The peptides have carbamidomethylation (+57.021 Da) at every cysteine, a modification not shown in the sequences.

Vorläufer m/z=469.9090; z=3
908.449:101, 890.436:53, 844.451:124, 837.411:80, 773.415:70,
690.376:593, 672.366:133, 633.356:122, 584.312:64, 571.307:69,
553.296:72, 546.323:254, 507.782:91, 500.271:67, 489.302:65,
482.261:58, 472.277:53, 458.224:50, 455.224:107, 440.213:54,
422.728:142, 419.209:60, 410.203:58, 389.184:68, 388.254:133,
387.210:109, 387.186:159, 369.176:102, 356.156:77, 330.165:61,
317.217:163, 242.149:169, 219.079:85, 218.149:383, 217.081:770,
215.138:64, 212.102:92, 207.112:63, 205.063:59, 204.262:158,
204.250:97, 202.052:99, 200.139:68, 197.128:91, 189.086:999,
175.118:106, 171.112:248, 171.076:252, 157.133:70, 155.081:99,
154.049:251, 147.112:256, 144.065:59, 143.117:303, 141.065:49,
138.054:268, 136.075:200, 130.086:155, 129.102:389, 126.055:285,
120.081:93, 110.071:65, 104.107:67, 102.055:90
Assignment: SEIGIAM[Oxidation]GSGTAVAK (99%)
Molecular formula: C58H102N16O22S | Monoisotopic mass: 1406.7075 Da | Matched intensity: 69% | Backbone bonds with an ion: 13 of 14 | Neutral mass: 1406.705 Da
Matched peaks:
102.055  Imm-E
129.102  y1-H2O
130.086  y1-NH3
143.117  internal IG-CO
147.112  y1
171.112  internal IG
189.086  a2
200.139  y2-H2O
205.063  internal M[Oxidation]G
217.081  b2
218.149  y2
219.079  internal AM[Oxidation]
242.149  internal GIA
317.217  y3
330.165  b3
369.176  b4-H2O
387.186  b4
387.210  y9-CH4SO(2+)
388.254  y4
389.184  internal GIAM[Oxidation]
410.203  y9-H2O(2+)
419.209  y9(2+)
472.277  y5-NH3
482.261  b5-H2O
489.302  y5
500.271  b5
546.323  y6
553.296  b6-H2O
571.307  b6
633.356  y7
672.366  y8-H2O
690.376  y8
773.415  y9-CH4SO
837.411  y9
844.451  y10-CH4SO
890.436  y10-H2O
908.449  y10

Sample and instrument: The sample comes from Mus musculus. Protein digestion was performed with trypsin. Spectra were acquired by HCD fragmentation; the instrument was Q Exactive.